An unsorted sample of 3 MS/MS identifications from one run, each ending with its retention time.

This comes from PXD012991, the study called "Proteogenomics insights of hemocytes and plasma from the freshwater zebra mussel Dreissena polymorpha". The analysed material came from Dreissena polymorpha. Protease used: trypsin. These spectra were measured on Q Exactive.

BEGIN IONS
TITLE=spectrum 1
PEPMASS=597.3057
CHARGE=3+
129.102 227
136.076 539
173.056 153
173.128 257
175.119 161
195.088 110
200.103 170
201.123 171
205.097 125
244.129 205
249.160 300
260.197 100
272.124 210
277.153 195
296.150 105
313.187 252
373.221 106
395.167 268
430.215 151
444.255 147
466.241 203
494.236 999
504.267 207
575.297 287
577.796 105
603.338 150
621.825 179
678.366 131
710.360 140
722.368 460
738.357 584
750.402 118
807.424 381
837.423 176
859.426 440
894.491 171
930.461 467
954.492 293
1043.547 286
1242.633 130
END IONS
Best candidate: N(deam)GVYLAQLAHFMAPTR (confidence 95%)
Fragment assignments: 175.12: y1, 373.22: y3, 444.26: y4, 575.30: y5, 722.37: y6, 859.43: y7, 430.22: y7++, 930.46: y8, 1043.55: y9, 1242.63: y11, 621.83: y11++, 678.37: y12++, 173.06: b2, 272.12: b3, 577.80: y10-NH3++, 244.13: a3, 200.10: int AQ, 249.16: int YL-CO, 277.15: int YL, 313.19: int LAQ, 136.08: Y immonium
Eluted at 81.5 min

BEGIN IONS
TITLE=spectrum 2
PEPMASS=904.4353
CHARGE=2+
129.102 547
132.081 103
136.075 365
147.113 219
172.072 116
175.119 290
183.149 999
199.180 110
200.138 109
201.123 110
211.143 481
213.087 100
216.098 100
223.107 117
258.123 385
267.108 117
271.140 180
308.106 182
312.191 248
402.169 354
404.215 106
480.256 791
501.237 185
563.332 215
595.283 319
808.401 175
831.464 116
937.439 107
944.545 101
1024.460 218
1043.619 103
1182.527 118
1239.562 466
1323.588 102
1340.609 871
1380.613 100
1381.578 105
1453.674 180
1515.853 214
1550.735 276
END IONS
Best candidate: AWPITGGTSENVN(deam)GFTR (confidence 99%)
Fragment assignments: 175.12: y1, 480.26: y4, 595.28: y5, 808.40: y7, 937.44: y8, 1024.46: y9, 1182.53: y11, 1239.56: y12, 1340.61: y13, 1453.67: y14, 1550.74: y15, 258.12: b2, 1323.59: y13-NH3, 183.15: int PI-CO, 211.14: int PI, 216.10: int TGG, 312.19: int PIT
Eluted at 65.0 min

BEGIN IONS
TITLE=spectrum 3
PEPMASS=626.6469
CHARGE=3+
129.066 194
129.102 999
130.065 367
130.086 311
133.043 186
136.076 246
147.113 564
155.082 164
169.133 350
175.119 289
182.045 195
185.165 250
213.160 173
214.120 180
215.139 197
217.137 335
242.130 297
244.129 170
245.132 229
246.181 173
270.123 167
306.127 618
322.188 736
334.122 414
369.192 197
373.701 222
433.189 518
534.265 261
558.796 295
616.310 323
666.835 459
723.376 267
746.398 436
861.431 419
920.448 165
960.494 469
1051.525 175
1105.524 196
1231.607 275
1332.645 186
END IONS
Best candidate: M(ox)WVLTN(deam)GVVDSRPC(cam)VK (confidence 98%)
Fragment assignments: 147.11: y1, 246.18: y2, 746.40: y6, 373.70: y6++, 861.43: y7, 960.49: y8, 558.80: y10++, 1231.61: y11, 616.31: y11++, 1332.65: y12, 666.84: y12++, 723.38: y13++, 334.12: b2, 433.19: b3, 129.10: y1-H2O, 130.09: y1-NH3, 270.12: b2-CH4SO, 369.19: b3-CH4SO, 306.13: a2, 185.17: int VL-CO, 213.16: int VL, 215.14: int LT, 133.04: C(cam) immonium
Eluted at 57.2 min